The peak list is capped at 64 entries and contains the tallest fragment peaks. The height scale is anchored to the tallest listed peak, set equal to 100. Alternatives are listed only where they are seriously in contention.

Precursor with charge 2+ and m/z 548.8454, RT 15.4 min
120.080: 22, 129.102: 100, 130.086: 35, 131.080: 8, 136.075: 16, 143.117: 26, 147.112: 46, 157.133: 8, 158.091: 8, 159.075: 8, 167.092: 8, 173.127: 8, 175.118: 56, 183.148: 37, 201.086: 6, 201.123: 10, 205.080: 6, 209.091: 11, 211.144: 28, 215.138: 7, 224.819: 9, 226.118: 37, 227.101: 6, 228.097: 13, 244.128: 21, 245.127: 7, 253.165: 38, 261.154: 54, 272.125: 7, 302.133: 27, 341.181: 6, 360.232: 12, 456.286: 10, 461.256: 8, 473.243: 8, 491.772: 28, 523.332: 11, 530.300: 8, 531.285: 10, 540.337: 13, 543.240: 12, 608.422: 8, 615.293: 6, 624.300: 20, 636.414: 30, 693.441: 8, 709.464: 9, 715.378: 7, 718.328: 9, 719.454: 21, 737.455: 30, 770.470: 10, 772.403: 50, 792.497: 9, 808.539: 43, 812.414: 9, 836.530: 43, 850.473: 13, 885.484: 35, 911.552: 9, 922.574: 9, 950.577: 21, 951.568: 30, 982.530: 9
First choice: (cam)-IRPVLTVNK 0.45
Marked peaks: y1-H2O (129.102); y1-NH3 (130.086); a1 (143.117); y1 (147.112); y2-NH3 (244.128); b4-H2O²⁺ (253.165); y2 (261.154); b6-H2O²⁺ (360.232); b4 (523.332); a5 (608.422); b5 (636.414); a6 (709.464); b6-H2O (719.454); b6 (737.455); y7 (770.470); a7 (808.539); b7 (836.530); a8 (922.574); b8 (950.577)

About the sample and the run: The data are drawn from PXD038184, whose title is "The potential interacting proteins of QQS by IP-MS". Sample from Arabidopsis thaliana. The study looks for proteins that interact with QQS during Arabidopsis pollen development. Anther proteins from wild type and from plants overexpressing tagged QQS (35S:QQS-Flag or 35S:QQS-GFP) at flower stages 12-15 were immunoprecipitated with anti-Flag or GFP-Trap beads and analysed by mass spectrometry. Sample details: material: anthers; time: flower stage 12-15; extract: immunoprecipitate. The proteins underwent trypsin digestion. Which instrument and fragmentation? LTQ and HCD.